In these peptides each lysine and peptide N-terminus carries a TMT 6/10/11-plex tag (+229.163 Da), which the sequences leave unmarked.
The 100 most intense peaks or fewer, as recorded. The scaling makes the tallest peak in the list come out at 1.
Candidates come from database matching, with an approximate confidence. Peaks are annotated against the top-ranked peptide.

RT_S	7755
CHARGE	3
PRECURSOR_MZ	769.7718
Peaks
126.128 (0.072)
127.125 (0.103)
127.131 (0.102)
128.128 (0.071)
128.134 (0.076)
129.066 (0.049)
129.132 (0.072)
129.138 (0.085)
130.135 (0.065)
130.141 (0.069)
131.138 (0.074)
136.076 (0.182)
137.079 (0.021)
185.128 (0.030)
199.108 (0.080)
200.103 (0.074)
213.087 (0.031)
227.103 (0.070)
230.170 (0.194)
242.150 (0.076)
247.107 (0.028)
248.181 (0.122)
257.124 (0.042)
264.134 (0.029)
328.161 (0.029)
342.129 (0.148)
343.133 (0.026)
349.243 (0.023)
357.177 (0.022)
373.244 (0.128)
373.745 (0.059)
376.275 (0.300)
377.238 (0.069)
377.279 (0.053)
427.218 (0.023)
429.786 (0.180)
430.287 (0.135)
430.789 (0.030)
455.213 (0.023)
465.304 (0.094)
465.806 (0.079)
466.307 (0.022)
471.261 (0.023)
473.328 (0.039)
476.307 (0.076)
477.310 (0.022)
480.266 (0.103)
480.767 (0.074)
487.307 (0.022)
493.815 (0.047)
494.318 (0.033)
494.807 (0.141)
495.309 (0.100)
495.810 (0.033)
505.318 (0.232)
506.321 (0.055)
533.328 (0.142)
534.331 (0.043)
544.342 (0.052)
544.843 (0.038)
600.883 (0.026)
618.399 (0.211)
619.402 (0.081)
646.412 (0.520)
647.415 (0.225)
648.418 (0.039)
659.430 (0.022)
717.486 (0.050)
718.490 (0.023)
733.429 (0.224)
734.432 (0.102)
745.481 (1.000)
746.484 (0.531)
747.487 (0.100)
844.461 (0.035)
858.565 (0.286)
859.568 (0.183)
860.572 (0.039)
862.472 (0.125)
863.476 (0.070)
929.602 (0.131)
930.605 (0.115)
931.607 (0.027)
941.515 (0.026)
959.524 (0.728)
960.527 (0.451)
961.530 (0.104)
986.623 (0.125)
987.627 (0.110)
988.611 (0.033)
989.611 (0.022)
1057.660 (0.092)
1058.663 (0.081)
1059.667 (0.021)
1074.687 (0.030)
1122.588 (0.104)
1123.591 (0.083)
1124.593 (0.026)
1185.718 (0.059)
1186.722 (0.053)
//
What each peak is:
y1 +K 376.275
y2 +E 505.318
y3 +L 618.399
y4 +D 733.429
y5 +E 862.472
y6 +P 959.524
y6(2+) 480.266
y7 +Y 1122.588
b1 +F 377.238
b2 +V 476.307
b3 +G 533.328
b4 +L 646.412
b5 +V 745.481
b6 +L 858.565
b7 +A 929.602
b8 +G 986.623
b9 +A 1057.660
b10 +Q 1185.718
y2-H2O 487.307
y5-H2O 844.461
y6-H2O 941.515
y6-H2O(2+) 471.261
a1 349.243
a5 717.486
int AG 129.066
int LA 185.128
int PE-CO 199.108
int AQ 200.103
int PE 227.103
int LAG 242.150
int GAQ 257.124
int AGAQ 328.161
int PED 342.129
int PEDL 455.213
Y immonium 136.076
cleaved tag 230.170
reporter ion 126.128
reporter ion 127.125
reporter ion 127.131
reporter ion 128.128
reporter ion 128.134
reporter ion 129.132
reporter ion 129.138
reporter ion 130.135
reporter ion 130.141
reporter ion 131.138
Y immonium isotope 137.079
int PED isotope 343.133
y1 isotope 377.279
b2 isotope 477.310
y6(2+) isotope 480.767
y2 isotope 506.321
b3 isotope 534.331
y3 isotope 619.402
b4 isotope 647.415
b4 2nd isotope 648.418
a5 isotope 718.490
y4 isotope 734.432
b5 isotope 746.484
b5 2nd isotope 747.487
b6 isotope 859.568
b6 2nd isotope 860.572
y5 isotope 863.476
b7 isotope 930.605
b7 2nd isotope 931.607
y6 isotope 960.527
y6 2nd isotope 961.530
b8 isotope 987.627
b9 isotope 1058.663
b9 2nd isotope 1059.667
y7 isotope 1123.591
y7 2nd isotope 1124.593
b10 isotope 1186.722
Proposed sequence: FVGLVLAGAQYPEDLEK
Chance of being right: 99%
Formula: C102[13C]8H173N21[15N]2O30; Calculated monoisotopic mass: 2306.2928 Da; Error: +0.3 ppm; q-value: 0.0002; Taxon: Drosophila melanogaster; Observed mass: 2306.294 Da; Order not fixed by the main ion series: none

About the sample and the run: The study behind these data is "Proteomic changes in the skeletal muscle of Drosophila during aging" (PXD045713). Material from Drosophila melanogaster was analysed. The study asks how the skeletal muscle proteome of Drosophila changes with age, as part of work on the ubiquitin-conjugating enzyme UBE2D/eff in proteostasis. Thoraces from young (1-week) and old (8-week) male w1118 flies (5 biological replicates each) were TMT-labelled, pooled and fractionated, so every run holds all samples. Conditions of this sample: run type: fraction series; strain: w1118; material: thorax (skeletal muscle), male; mixed conditions: age 1 week and 8 weeks; fraction: 12. The proteins had been digested by trypsin. Fragmentation: HCD; instrument: Orbitrap Fusion.